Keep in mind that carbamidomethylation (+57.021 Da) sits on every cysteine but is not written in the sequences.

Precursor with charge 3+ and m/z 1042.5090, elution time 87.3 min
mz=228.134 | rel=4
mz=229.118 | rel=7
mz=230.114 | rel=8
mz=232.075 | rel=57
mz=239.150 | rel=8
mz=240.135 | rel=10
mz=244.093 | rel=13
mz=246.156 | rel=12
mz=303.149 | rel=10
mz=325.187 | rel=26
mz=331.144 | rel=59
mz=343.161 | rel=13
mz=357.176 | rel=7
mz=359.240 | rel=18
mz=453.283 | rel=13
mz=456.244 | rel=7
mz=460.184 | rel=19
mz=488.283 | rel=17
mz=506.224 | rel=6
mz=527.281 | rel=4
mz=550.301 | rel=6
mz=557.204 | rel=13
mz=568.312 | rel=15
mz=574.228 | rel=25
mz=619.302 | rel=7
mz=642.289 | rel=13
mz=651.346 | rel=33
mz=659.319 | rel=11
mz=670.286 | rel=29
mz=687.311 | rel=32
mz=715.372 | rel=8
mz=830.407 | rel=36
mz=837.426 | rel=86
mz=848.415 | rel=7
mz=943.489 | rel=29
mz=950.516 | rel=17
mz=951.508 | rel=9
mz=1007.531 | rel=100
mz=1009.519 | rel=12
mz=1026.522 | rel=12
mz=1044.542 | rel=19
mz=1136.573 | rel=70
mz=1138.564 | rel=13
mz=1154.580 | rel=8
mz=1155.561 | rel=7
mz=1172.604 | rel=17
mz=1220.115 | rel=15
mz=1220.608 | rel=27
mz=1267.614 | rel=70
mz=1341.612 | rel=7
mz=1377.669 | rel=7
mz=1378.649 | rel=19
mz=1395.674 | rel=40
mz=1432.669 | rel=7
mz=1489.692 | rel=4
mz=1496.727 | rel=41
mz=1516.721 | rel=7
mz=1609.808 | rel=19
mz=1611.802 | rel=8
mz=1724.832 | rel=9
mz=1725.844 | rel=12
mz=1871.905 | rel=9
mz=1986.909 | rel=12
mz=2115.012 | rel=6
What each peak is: 246.156 = y2+; 359.240 = y3+; 488.283 = y4+; 651.346 = y5+; 837.426 = y6+; 950.516 = y7+; 1007.531 = y8+; 1136.573 = y9+; 1267.614 = y10+; 1395.674 = y11+; 1496.727 = y12+; 1609.808 = y13+; 1724.832 = y14+; 1871.905 = y15+; 2115.012 = y17+; 1220.115 = y20++; 232.075 = b2+; 331.144 = b3+; 460.184 = b4+; 574.228 = b5+; 687.311 = b6+; 1516.721 = b13+; 1377.669 = y11-H2O+; 1378.649 = y11-NH3+; 557.204 = b5-NH3+; 670.286 = b6-NH3+; 619.302 = b11-NH3++; 303.149 = a3+; 659.319 = a6+; 228.134 = int(NI); 229.118 = int(VE); 230.114 = int(TQ); 244.093 = int(EN); 325.187 = int(NIP); 343.161 = int(VEN); 357.176 = int(ENI); 453.283 = int(PVQK); 456.244 = int(VENI); 506.224 = int(KDFD); 568.312 = int(PVQKD); 1220.608 = y20++ isotope; 1725.844 = y14+ isotope
Peptide candidates:
- CAVENIPVQKDFDLTQMEGIWYEIAR [99%]
Precursor mass error: +1.7 ppm; Intensity explained: 80%; Bond coverage: 20 of 25; Taxon: Dreissena polymorpha; Order not shown by the fragments: C1-A2, P7-Q9, K10-D11, A25-R26

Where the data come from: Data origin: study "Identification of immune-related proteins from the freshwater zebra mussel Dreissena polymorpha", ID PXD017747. The material is from Dreissena polymorpha. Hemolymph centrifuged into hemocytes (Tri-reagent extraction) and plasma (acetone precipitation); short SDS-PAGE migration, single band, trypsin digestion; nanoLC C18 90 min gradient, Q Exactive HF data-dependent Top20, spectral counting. The digesting enzyme was trypsin. The measurements were made on Q Exactive HF.